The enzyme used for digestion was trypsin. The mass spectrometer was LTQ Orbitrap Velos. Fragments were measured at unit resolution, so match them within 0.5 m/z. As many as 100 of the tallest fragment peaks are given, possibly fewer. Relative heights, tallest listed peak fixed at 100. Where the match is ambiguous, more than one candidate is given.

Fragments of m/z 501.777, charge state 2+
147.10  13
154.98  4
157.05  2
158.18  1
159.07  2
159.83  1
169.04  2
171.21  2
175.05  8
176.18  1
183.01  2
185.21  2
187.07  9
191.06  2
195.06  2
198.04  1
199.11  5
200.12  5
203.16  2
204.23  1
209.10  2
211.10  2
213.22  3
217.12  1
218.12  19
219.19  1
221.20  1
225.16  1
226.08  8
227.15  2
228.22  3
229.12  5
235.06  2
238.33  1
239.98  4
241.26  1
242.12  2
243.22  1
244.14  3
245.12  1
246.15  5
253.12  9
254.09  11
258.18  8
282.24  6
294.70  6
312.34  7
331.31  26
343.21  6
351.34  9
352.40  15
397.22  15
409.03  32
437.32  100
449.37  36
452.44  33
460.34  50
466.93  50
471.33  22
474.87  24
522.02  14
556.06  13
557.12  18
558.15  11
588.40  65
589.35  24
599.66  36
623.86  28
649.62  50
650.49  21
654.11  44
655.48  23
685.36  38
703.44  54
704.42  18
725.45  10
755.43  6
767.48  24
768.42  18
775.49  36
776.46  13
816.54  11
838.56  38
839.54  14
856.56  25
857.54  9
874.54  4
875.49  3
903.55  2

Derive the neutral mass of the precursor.
In daltons, 1001.539, from (m/z − 1.00728) × 2.

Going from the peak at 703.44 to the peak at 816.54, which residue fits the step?
Delta = 113.10; match: leucine or isoleucine (L/I) (residue mass 113.08).

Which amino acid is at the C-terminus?
Lysine, written K.

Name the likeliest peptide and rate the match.
EGIDKELAK (0.99)

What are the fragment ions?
{"147.10": "y_1+", "187.07": "b_2+", "218.12": "y_2+", "282.24": "b_3-H2O+", "294.70": "y_5++", "331.31": "y_3+", "343.21": "y_6-H2O++", "352.40": "y_6++", "397.22": "b_4-H2O+", "409.03": "y_7++", "437.32": "y_8++", "460.34": "y_4+", "588.40": "y_5+", "589.35": "y_5+ isotope", "703.44": "y_6+", "704.42": "y_6+ isotope", "767.48": "b_7-H2O+", "816.54": "y_7+", "856.56": "b_8+ or y_8-NH3+"}